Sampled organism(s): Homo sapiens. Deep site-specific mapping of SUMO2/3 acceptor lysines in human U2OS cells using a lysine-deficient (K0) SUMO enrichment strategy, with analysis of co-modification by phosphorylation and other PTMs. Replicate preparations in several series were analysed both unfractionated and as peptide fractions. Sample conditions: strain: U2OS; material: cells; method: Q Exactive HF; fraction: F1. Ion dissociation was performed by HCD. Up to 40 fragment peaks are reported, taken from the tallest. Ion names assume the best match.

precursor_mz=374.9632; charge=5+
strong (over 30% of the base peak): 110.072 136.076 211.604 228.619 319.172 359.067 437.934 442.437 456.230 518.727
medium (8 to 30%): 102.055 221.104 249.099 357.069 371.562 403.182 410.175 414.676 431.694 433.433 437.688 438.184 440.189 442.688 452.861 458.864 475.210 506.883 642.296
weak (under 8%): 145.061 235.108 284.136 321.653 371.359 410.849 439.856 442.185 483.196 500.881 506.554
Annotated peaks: 110.072 [imm H] | 136.076 [imm Y] | 145.061 [internal GS] | 228.619 [y4²⁺] | 284.136 [y5-H2O²⁺] | 319.172 [y3] | 321.653 [y6²⁺] | 371.359 [p-H2O⁵⁺] | 371.562 [p-H2O⁵⁺ iso1] | 403.182 [y7²⁺] | 410.175 [b4] | 410.849 [y12³⁺] | 431.694 [y8²⁺] | 439.856 [y13³⁺] | 440.189 [y13³⁺ iso1] | 456.230 [y4] | 458.864 [y14³⁺] | 475.210 [y9²⁺] | 506.883 [y16³⁺] | 518.727 [y10²⁺] | 642.296 [y6]
What it could be:
1) SQHGSGSGHSSGYGQ[+0.9840]HGSR (very strong)
Modified residues: deamidation on Q15
Calculated monoisotopic mass: 1869.7739 Da
Error: +3.1 ppm
Bond coverage: 12 of 18
From protein: Hornerin (HRNR, Q86YZ3)
Order not shown by the fragments: S1-H3, G8-H9, G14-Q15, G17-R19